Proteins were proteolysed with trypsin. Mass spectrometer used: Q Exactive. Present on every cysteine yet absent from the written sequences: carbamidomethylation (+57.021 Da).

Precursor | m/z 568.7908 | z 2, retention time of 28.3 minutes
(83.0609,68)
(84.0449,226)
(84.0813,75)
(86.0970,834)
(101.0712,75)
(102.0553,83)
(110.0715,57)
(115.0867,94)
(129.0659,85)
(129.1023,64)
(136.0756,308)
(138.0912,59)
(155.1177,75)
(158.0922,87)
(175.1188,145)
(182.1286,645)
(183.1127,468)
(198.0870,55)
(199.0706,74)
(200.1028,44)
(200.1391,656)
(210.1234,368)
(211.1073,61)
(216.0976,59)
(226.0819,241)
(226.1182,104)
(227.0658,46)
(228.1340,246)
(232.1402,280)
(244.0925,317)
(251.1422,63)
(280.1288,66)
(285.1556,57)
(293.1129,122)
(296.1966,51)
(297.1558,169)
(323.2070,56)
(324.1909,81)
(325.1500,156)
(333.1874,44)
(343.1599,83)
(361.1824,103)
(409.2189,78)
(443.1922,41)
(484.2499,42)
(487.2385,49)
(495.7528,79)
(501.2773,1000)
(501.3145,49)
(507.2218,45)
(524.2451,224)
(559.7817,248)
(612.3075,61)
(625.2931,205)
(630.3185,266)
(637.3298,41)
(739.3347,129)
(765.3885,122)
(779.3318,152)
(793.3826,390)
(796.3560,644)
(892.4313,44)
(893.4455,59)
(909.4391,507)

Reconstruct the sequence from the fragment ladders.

Taking the precursor at m/z 568.7908 with its charge of 2+, we get a neutral mass of 1135.567 Da.

Stepping through the y ions from the C-terminus, beginning from water plus a proton (19.018):
y1 175.1188: +156.1010 = R
y2 232.1402: +57.0214 = G
y3 361.1824: +129.0422 = E
y4 524.2451: +163.0627 = Y
y5 625.2931: +101.0480 = T
y6 739.3347: +114.0416 = N
y7 796.3560: +57.0213 = G
y8 909.4391: +113.0831 = L/I
MH+ exceeds the last y ion by 227.14, corresponding to maybe A + R, or L/I + N, or Q + V; order not shown

So far the sequence reads [227.14]LGNTYEGR, with masses in place of the unread parts. Read L as L or I.

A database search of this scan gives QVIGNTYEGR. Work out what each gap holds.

Gap 227.14 -> QV (227.127)
Total: 1135.562 Da calculated, 1135.567 Da from the precursor.

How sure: confident
Identified fragments:
84.0449	imm(E-H2O)
86.0970	imm(L/I)
101.0712	a1
102.0553	imm(E)
136.0756	imm(Y)
158.0922	y1-NH3
175.1188	y1
198.0870	internal NT-H2O
200.1391	a2
210.1234	b2-H2O
211.1073	b2-NH3
216.0976	internal NT
228.1340	b2
232.1402	y2
285.1556	internal IGN
293.1129	internal YE
323.2070	b3-H2O
324.1909	b3-NH3
361.1824	y3
495.7528	y9-H2O++
507.2218	y4-NH3
524.2451	y4
559.7817	precursor-H2O++
625.2931	y5
739.3347	y6
779.3318	y7-NH3
796.3560	y7
909.4391	y8